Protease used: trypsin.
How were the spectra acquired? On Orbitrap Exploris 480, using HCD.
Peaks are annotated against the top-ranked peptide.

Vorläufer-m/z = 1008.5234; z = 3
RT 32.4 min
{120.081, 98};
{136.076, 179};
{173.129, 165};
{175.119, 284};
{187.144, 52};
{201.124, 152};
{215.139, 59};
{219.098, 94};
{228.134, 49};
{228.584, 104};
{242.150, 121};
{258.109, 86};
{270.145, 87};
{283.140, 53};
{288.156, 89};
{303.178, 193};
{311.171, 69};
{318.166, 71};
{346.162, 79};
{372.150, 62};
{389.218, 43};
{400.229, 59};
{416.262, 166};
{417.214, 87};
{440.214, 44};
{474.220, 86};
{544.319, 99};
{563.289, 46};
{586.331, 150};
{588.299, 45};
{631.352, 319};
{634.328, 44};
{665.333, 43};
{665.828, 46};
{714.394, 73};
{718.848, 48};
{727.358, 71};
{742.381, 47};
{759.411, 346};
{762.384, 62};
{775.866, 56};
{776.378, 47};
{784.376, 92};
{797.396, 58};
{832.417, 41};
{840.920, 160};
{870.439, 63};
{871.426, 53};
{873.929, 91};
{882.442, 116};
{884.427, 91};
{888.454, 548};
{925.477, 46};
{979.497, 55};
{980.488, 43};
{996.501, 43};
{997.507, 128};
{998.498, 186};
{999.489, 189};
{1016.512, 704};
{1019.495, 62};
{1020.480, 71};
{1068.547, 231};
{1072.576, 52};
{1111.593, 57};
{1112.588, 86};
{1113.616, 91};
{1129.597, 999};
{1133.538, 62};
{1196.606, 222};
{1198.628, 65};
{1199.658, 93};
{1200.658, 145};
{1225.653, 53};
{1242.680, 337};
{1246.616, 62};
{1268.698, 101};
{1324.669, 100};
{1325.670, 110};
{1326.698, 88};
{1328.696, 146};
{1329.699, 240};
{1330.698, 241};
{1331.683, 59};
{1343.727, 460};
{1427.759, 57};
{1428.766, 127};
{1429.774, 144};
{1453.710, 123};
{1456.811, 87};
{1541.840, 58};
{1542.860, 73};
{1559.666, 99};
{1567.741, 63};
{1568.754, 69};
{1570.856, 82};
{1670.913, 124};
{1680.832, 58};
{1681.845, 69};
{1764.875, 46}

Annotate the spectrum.
175.119: y1
303.178: y2
416.262: y3
544.319: y4
631.352: y5
759.411: y6
888.454: y7
1016.512: y8
1129.597: y9
1242.680: y10
1343.727: y11
1456.811: y12
1570.856: y13
201.124: b2
288.156: b3
797.396: b7
884.427: b8
997.507: b9
1068.547: b10
1196.606: b11
1324.669: b12
1453.710: b13
727.358: b13^2+
1567.741: b14
784.376: b14^2+
1680.832: b15
840.920: b15^2+
742.381: y6-NH3
870.439: y7-H2O
871.426: y7-NH3
998.498: y8-H2O
999.489: y8-NH3
1111.593: y9-H2O
1225.653: y10-NH3
1326.698: y11-NH3
270.145: b3-H2O
417.214: b4-H2O
979.497: b9-H2O
980.488: b9-NH3
718.848: b13-NH3^2+
775.866: b14-NH3^2+
882.442: b16-H2O^2+
173.129: a2
187.144: int(LT-CO)
215.139: int(LT)
228.134: int(NL)
242.150: int(LQ)
258.109: int(QE)
372.150: int(QEN)
563.289: int(PQHSL)
634.328: int(PQHSLA)
120.081: Imm-F
1325.670: b12 M+1
1568.754: b14 M+1
1681.845: b15 M+1

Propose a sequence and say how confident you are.
SLSFPQHSLAQQENLTILQEQSQIQR
Estimated confidence: 99%

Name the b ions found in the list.
b2, b3, b7, b8, b9, b10, b11, b12, b13, b14 and b15.